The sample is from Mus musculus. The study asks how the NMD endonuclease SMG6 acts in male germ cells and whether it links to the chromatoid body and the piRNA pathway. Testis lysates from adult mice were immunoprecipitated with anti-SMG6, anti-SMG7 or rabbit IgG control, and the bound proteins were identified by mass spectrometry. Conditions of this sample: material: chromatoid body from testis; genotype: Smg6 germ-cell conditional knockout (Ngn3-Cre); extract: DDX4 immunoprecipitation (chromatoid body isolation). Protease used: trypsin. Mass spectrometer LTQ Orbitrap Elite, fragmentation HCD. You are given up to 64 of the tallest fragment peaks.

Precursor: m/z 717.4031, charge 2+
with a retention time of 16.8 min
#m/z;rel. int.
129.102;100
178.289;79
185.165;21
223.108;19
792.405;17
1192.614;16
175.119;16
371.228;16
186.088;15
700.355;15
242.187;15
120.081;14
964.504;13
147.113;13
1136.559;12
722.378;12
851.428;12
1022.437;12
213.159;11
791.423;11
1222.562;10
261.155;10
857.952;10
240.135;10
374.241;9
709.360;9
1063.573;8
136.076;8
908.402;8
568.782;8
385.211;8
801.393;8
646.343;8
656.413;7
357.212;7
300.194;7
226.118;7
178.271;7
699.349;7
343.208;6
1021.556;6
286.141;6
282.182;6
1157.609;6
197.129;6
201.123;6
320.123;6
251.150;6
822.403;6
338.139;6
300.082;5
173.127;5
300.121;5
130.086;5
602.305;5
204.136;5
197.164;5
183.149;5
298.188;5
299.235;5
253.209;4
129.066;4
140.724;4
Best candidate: LKEVLEYNALGGK
Probability correct: 0.99
Lower-ranked matches: none
Mods: none; Formula: C65H108N16O20; Mass error: -0.7 ppm; Share of listed intensity explained: 35%; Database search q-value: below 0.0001; Protein: Farnesyl pyrophosphate synthase (Fdps, Q920E5); Residues: 45-57; Organism: Mus musculus; Precursor neutral mass: 1432.792 Da; Order not fixed by the main ion series: L1-K2, Y7-A9
Interpreted peaks: 129.102 -> y1-18, 1192.614 -> y11, 371.228 -> b3, 242.187 -> b2, 964.504 -> y9, 147.113 -> y1, 722.378 -> y7, 851.428 -> y8, 261.155 -> y3, 374.241 -> y4, 1063.573 -> y10, 136.076 -> Y immonium, 357.212 -> y4-17, 130.086 -> y1-17, 204.136 -> y2